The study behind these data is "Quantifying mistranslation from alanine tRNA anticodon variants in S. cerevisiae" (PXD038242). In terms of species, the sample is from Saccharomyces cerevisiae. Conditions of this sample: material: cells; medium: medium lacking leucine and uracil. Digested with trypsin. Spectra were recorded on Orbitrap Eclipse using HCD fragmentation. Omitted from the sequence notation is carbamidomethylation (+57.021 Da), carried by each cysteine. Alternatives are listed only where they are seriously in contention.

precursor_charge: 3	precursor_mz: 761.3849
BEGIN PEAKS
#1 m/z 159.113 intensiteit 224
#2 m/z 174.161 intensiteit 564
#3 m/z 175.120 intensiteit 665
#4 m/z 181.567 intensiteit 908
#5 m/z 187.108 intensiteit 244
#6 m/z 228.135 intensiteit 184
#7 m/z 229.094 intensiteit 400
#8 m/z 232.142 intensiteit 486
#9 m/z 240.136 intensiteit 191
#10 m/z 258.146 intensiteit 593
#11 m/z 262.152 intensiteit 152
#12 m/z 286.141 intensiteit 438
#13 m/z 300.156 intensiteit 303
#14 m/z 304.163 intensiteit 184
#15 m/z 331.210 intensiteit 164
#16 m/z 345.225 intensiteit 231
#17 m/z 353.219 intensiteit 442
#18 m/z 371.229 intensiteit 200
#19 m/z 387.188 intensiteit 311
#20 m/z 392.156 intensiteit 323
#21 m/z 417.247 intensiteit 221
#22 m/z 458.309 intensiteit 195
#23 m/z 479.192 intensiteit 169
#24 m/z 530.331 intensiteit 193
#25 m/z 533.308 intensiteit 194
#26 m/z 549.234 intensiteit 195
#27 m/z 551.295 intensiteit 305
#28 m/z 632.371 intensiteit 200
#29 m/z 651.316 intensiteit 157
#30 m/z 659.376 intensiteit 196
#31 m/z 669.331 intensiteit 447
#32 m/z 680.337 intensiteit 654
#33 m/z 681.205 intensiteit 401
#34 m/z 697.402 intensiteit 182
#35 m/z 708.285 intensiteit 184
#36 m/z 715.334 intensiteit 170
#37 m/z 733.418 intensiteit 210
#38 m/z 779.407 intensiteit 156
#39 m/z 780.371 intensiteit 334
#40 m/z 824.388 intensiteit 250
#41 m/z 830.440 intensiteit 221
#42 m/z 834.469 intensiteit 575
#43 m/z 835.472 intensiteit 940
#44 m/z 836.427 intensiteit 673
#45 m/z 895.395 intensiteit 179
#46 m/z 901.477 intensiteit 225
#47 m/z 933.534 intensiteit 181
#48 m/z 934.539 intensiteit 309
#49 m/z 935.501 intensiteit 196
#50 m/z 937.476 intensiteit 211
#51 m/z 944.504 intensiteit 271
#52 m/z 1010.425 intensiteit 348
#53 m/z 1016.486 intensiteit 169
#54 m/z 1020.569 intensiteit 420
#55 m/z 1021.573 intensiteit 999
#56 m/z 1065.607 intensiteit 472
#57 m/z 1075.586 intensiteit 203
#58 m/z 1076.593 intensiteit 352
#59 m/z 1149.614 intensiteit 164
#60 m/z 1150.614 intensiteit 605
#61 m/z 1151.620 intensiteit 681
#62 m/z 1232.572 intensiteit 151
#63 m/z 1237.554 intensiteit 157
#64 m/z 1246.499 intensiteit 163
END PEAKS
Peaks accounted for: 175.12 is y1 +R; 830.44 is y7; 901.48 is y8 +A; 1232.57 is y11 +DSE; 1016.49 is y18^2+; 824.39 is b7; 937.48 is b8 +L
Proposed sequence: HLTSQEQLLDSEATSQEPLR
Certainty: 0.90
Modified residues: none; Theoretical neutral mass: 2281.1186 Da; Matched intensity: 9%; Bonds covered: 7 of 19; Species: Saccharomyces cerevisiae; Observed mass: 2281.133 Da; Order taken from the database: H1-L2, T3-Q7, D10-E12, T14-L19